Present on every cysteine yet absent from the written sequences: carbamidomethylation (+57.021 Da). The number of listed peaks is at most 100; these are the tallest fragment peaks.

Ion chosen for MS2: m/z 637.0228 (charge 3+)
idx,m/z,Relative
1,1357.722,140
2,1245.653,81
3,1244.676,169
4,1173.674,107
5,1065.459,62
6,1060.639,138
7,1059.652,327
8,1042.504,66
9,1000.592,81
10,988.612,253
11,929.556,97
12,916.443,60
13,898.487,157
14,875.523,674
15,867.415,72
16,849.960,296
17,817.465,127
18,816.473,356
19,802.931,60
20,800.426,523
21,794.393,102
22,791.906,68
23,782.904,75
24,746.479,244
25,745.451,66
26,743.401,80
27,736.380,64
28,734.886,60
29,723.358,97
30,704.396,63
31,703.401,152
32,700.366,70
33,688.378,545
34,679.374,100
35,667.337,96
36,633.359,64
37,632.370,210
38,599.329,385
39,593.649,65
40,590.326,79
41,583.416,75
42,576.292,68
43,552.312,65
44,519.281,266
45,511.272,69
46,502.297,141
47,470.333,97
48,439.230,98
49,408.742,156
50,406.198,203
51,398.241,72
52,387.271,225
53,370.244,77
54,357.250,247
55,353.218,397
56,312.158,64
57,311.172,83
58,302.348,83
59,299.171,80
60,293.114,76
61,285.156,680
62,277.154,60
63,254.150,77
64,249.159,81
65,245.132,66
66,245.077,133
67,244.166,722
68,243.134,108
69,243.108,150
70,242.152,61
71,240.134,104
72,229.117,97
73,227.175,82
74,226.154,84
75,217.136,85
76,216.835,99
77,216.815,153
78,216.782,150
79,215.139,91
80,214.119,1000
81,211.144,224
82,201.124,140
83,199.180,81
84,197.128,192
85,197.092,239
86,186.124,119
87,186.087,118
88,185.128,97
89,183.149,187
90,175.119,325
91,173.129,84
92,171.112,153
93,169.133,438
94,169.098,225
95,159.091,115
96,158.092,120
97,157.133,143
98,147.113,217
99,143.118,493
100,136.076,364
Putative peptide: LPVNQLDEAIKWDVLR, near certain, 99%
PTMs: none; Monoisotopic mass: 1908.0469 Da; Mass error: -0.2 ppm; Bonds covered: 13 of 15; Observed mass: 1908.047 Da
Annotation: 158.092: y1-NH3, 159.091: immonium W, 175.119: y1, 183.149: a2, 211.144: b2, 311.172: int PVN, 370.244: y3-NH3, 387.271: y3, 408.742: y6++, 439.230: int PVNQ, 502.297: y4, 552.312: b5, 599.329: y15+++, 667.337: int PVNQLD, 679.374: y11++, 688.378: y5, 734.886: y12-NH3++, 743.401: y12++, 791.906: y13-NH3++, 800.426: y13++, 816.473: y6, 849.960: y14++, 898.487: y15++, 929.556: y7, 1000.592: y8, 1244.676: y10

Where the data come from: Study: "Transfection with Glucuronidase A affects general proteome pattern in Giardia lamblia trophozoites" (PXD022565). Organism: Giardia duodenalis assemblage B. The digestion used trypsin. The peptide ions were fragmented by HCD; the mass spectrometer was Q Exactive HF.